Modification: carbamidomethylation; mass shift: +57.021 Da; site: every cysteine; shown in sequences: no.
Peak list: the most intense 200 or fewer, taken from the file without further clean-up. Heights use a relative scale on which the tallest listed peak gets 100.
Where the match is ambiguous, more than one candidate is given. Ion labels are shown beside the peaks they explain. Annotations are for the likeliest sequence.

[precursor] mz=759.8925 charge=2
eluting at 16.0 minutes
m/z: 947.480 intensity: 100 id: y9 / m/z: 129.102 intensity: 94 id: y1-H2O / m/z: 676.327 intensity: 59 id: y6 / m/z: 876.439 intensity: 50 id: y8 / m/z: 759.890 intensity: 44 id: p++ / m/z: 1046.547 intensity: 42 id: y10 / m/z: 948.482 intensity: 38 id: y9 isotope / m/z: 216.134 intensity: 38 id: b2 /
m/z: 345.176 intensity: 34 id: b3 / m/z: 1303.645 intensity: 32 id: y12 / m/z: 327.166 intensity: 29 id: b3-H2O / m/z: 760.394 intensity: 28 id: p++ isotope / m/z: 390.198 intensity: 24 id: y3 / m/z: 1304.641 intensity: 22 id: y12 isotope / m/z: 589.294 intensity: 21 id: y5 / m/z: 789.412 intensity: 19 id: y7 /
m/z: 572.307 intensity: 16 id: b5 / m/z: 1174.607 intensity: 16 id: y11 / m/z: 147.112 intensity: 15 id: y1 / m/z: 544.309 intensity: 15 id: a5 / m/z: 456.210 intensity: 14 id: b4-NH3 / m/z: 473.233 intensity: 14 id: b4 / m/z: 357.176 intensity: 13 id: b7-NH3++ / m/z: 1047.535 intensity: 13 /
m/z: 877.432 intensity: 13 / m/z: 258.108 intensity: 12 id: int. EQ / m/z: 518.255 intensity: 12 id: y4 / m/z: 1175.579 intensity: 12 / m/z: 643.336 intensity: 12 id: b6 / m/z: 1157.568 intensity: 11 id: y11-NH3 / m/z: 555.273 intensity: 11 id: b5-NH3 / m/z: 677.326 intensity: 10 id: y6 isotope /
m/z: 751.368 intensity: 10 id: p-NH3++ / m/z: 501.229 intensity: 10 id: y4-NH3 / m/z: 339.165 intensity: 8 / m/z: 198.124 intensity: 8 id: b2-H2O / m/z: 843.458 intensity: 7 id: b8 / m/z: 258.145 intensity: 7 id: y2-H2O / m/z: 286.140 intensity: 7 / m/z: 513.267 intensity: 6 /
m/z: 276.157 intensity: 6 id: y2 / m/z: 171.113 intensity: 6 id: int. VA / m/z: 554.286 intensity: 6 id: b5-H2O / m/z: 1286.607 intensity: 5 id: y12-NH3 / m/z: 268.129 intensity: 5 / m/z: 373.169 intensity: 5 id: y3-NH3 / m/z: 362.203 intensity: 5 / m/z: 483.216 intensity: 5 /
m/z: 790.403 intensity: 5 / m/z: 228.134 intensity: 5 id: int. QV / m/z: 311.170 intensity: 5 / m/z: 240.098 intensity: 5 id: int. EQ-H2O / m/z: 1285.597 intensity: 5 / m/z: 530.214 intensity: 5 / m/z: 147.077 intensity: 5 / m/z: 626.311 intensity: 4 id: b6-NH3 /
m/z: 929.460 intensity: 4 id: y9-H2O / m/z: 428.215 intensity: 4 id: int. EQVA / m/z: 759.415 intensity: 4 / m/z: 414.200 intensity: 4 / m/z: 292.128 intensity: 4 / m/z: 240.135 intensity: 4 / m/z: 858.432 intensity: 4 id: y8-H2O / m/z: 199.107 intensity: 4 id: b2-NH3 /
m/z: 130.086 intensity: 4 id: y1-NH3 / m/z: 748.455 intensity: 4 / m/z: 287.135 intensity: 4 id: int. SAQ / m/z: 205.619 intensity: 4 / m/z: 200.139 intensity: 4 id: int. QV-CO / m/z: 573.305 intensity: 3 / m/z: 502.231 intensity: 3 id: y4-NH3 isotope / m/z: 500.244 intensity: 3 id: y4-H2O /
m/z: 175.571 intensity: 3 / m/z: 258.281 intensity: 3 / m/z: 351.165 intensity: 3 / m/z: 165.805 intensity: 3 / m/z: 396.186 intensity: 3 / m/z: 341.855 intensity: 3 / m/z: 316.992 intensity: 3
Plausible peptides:
#1 SKEQVASISAQNEK (secure)
PTMs: none | Molecular formula: C62H107N19O25 | Precursor error: +1.2 ppm | Intensity explained: 87% | Bonds covered: 12 of 13 | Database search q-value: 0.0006 | Source protein: Chaperonin GroEL (groL, E6MF26) | Location: 142-155 | Protein's organism: Pseudoramibacter alactolyticus | Neutral mass: 1517.770 Da | Order not fixed by the main ion series: S1-K2

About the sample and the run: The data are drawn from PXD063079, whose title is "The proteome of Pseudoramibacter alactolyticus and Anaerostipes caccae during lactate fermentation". Species listed for the study: Anaerostipes caccae and Pseudoramibacter alactolyticus. Protease for the digest: trypsin. Spectra were recorded on Q Exactive using HCD fragmentation.